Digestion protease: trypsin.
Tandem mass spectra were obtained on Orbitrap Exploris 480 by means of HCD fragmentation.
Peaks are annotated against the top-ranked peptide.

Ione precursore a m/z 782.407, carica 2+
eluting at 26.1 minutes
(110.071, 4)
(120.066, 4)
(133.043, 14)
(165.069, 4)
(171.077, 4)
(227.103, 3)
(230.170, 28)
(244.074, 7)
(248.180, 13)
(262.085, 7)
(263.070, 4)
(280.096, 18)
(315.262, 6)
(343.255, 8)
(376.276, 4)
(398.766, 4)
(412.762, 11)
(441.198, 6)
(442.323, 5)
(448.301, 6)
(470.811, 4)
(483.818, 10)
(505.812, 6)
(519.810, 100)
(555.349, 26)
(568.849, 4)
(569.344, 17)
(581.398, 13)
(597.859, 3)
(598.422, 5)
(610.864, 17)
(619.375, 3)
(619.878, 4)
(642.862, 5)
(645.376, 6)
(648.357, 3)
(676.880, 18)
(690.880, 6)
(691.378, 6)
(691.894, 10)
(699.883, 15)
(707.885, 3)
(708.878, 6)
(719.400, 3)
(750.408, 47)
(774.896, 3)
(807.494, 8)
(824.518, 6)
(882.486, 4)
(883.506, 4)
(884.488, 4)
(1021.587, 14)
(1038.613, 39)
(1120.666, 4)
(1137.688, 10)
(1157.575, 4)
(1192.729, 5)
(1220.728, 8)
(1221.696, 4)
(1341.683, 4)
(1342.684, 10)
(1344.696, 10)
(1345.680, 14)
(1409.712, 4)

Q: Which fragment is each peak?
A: 120.066: y1, 280.096: y2, 343.255: b1, 442.323: b2, 598.422: b3, 824.518: b5, 412.762: b5(2+), 1038.613: b7, 519.810: b7(2+), 1137.688: b8, 569.344: b8(2+), 642.862: b9(2+), 262.085: y2-H2O, 581.398: b3-NH3, 807.494: b5-NH3, 1021.587: b7-NH3, 1120.666: b8-NH3, 315.262: a1, 750.408: precursor-CH4SO(2+), 227.103: int PE, 441.198: int PEVD, 133.043: imm(C(cam)), 230.170: whole tag

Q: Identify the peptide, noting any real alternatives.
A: [TMT6plex]-LVRPEVDVM[Oxidation]C[Carbamidomethyl]T
Confidence: 99%
Alternative assignments: -

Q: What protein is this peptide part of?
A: Albumin (ALB, P02768), residues 139 to 149.